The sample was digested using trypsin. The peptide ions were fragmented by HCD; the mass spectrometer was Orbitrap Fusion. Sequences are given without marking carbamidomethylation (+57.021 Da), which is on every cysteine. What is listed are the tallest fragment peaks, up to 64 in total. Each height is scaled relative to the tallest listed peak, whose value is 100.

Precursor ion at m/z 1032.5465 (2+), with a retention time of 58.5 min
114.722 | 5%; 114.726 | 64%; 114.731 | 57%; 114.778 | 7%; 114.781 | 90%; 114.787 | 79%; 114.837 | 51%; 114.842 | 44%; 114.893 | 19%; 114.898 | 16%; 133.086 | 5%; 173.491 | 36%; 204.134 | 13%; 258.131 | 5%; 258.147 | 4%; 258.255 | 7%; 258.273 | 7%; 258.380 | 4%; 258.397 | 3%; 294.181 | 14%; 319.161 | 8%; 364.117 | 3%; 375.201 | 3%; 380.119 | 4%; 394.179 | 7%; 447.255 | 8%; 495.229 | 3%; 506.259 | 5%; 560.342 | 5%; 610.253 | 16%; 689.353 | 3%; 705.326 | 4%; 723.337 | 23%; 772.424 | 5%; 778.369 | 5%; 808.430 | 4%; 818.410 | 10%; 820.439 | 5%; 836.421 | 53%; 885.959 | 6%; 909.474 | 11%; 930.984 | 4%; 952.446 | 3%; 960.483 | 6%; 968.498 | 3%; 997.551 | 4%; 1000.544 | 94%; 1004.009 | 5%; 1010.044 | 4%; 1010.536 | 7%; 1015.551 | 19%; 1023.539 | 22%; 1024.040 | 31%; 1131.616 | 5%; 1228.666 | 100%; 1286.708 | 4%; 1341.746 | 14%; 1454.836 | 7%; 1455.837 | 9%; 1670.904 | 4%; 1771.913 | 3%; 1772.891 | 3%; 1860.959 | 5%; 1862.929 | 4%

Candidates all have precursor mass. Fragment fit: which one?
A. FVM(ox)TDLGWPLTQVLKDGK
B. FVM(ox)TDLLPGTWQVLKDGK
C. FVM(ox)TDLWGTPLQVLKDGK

Candidate B, FVM(ox)TDLLPGTWQVLKDGK.

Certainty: 99%
Peak assignments: y2 = 204.13, y3 = 319.16, y4 = 447.26, y5 = 560.34, y10 = 1131.62, y11 = 1228.67, y12 = 1341.75, y13 = 1454.84, y15 = 1670.90, y16++ = 909.47, b3 = 394.18, b4 = 495.23, b5 = 610.25, b6 = 723.34, b7 = 836.42, b16 = 1860.96, b16++ = 930.98, b6-H2O = 705.33, b7-CH4SO = 772.42, b7-H2O = 818.41, a7 = 808.43, precursor-CH4SO++ = 1000.54, precursor-H2O++ = 1023.54, precursor-NH3++ = 1024.04, internal M(ox)TD = 364.12, y13 isotope = 1455.84
Probable co-eluting peptide: VPAAM(ox)IVFDKVVASNPDFK [z=2] - y2 = 294.18, y4 = 506.26, y7 = 778.37, b9 = 960.48, b12 = 1286.71